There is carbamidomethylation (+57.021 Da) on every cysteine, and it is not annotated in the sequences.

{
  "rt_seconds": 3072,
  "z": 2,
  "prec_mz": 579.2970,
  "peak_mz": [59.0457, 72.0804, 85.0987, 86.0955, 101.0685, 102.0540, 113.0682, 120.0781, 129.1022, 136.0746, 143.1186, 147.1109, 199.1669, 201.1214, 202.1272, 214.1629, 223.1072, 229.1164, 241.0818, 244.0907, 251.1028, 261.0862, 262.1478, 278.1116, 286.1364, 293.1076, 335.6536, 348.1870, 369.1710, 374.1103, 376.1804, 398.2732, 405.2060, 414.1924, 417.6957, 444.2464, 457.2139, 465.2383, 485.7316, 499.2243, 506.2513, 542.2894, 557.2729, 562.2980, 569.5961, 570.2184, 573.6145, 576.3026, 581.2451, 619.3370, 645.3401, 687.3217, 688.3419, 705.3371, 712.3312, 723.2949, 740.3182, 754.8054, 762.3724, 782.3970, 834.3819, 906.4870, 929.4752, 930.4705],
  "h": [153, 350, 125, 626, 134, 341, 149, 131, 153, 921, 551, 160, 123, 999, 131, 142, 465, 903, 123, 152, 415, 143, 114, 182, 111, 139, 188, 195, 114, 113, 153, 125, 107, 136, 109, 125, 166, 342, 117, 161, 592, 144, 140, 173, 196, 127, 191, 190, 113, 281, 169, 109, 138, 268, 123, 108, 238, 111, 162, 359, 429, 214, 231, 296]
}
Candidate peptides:
1. DIFYITGNSK (confident, 99%)
Mods: none; Precursor mass error: +2.6 ppm
Ion assignments:
y1 147.1109
y3 348.1870
y4 405.2060
y5 506.2513
y6 619.3370
y7 782.3970
y8 929.4752
y8 2+ 465.2383
b2 229.1164
b3 376.1804
y1-H2O 129.1022
a2 201.1214
immonium L/I 86.0955
immonium F 120.0781
immonium Y 136.0746
a2 M+1 202.1272

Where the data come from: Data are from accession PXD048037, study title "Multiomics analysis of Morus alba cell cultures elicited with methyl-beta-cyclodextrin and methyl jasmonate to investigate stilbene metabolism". The biological source of the sample is Morus alba. Sample conditions: material: suspension culture cells; extract: total protein, phenol extraction, tryptic digest. Proteins were proteolysed with trypsin. Mass spectrometer 6550 iFunnel Q-TOF LC/MS, fragmentation CID.